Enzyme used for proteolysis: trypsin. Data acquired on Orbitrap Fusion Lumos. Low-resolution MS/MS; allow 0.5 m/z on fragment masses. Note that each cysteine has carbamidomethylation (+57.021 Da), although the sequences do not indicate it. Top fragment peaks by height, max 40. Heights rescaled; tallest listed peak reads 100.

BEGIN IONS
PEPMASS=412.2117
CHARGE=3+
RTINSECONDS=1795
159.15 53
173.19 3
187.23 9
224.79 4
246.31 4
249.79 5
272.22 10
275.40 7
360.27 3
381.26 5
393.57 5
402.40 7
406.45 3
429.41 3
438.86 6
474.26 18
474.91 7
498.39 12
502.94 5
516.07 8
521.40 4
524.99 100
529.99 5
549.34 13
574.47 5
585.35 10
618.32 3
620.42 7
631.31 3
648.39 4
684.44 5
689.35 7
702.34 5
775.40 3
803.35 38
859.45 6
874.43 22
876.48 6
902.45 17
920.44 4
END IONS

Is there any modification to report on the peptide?
None to report.

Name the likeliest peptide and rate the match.
SVTACREANVK
Est. probability: 0.99

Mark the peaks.
a2 (159.15), b2 (187.23), y2 (246.31), y3 (360.27), y8++ (474.26), y9-H2O++ or y9-NH3++ (516.07), y9++ (524.99), y10++ (574.47), y7-NH3 (859.45), y7 (876.48)

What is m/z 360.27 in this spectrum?
m/z 360.27, ion y3, the last 3 residues (NVK), charge 1+.

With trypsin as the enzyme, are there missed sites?
After R6; 1 in total.

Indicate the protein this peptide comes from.
Synaptophysin (SYP, A0A6J0TK06), residues 174 to 184.